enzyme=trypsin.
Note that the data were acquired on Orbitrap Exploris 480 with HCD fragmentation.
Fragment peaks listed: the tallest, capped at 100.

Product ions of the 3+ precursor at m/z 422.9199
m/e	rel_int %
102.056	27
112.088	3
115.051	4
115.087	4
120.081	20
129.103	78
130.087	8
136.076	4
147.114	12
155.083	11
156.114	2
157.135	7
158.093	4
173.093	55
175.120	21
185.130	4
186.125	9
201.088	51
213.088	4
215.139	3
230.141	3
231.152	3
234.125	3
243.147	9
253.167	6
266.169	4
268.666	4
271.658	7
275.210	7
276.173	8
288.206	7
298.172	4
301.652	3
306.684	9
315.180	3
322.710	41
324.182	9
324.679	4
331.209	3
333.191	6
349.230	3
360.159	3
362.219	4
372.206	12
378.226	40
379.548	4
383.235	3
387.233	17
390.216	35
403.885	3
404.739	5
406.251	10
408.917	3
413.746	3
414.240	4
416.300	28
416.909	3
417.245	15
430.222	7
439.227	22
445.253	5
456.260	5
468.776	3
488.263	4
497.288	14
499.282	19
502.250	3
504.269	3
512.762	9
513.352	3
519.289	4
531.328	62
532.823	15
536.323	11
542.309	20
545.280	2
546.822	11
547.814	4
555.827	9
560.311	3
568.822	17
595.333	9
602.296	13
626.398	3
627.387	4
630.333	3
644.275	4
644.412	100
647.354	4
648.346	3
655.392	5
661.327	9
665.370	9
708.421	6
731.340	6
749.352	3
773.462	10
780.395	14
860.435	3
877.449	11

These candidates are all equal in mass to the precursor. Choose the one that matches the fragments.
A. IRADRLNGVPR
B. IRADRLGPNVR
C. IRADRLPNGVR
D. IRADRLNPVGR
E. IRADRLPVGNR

It is C, IRADRLPNGVR.

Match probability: 0.99
Annotation: {"175.120": "y1+", "331.209": "y3+", "445.253": "y4+", "542.309": "y5+", "271.658": "y5++", "655.392": "y6+", "406.251": "y7++", "499.282": "y9++", "333.191": "y9+++", "456.260": "b4+", "306.684": "b5++", "468.776": "b8++", "497.288": "b9++", "546.822": "b10++", "158.093": "y1-NH3+", "568.822": "y10-NH3++", "253.167": "b2-NH3+", "595.333": "b5-NH3+", "298.172": "b5-NH3++", "708.421": "b6-NH3+", "417.245": "parent-NH3+++", "112.088": "immonium R-NH3"}